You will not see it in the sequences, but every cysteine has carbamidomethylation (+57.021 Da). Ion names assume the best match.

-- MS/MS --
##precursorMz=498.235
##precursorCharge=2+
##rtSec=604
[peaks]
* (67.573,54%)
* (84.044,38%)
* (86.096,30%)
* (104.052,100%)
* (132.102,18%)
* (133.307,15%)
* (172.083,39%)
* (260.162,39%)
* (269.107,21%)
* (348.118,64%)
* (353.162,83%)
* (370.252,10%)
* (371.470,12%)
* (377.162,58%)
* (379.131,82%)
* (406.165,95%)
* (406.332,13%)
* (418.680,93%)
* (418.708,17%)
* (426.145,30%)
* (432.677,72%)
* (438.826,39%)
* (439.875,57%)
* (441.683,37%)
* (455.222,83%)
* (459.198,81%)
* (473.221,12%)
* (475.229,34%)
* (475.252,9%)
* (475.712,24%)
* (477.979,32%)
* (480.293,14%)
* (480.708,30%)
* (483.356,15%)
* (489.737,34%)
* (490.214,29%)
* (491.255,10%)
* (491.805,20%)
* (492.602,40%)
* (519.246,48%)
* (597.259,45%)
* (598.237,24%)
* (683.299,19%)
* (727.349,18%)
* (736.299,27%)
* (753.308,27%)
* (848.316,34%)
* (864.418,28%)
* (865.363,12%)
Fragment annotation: 132.10: y1 +L | 260.16: y2 +Q | 727.35: y6 | 864.42: y7 +H | 269.11: b2 +MH | 406.17: b3 +H | 519.25: b4 +I | 736.30: b6 +GC | 432.68: b7++ +Q | 459.20: y4-H2O | 491.26: a4 | 84.04: Q-NH3 immonium | 86.10: L/I immonium | 104.05: M immonium
Sequence: MHHIGCQL
Certainty: 0.90
Molecular formula: C41H66N14O11S2; Calculated monoisotopic mass: 994.4477 Da; Explained intensity: 33%; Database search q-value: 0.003; Precursor neutral mass: 994.455 Da

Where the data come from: Peptides were produced with trypsin as the protease. Peptides were fragmented with CID.